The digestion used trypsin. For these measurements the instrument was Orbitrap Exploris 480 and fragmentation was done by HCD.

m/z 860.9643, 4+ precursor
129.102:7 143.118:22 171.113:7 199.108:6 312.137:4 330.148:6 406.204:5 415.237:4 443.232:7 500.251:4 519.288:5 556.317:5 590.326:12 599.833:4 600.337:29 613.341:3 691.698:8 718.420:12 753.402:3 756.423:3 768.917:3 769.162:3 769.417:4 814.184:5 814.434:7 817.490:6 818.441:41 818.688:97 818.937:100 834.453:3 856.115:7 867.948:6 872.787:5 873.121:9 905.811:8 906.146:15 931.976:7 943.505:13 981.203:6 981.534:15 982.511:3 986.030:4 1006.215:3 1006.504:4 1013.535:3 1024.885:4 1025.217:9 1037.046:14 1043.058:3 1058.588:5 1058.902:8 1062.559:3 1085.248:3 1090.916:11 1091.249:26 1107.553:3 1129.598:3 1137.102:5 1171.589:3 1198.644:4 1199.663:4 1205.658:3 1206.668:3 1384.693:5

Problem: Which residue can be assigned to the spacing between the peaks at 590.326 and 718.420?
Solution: A difference of 128.094 is observed; it matches lysine (K), residue mass 128.095.

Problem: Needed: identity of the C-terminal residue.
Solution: R, arginine.

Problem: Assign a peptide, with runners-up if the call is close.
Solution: GIPTMILVDKDGKPIQSSQNMEQLVKAIGSSR - secure, 99%

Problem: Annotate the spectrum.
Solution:
143.118 → a2
171.113 → b2
312.137 → PTM-H2O internal
330.148 → PTM internal
406.204 → y4
443.232 → IPTM internal
500.251 → b5
519.288 → y5
556.317 → PTMIL internal
590.326 → y6
613.341 → b6
691.698 → y19^3
718.420 → y7
753.402 → y21^3
817.490 → y8
818.441 → y30^4
818.688 → y30^4 isotope
818.937 → y30^4 2nd isotope
834.453 → y23^3
867.948 → y16^2
872.787 → y24^3
873.121 → y24^3 isotope
905.811 → y25^3
906.146 → y25^3 isotope
931.976 → y17^2
943.505 → y26^3
981.203 → y27^3
981.534 → y27^3 isotope
1024.885 → y28^3
1025.217 → y28^3 isotope
1037.046 → y19^2
1090.916 → y30^3
1091.249 → y30^3 isotope
1129.598 → y21^2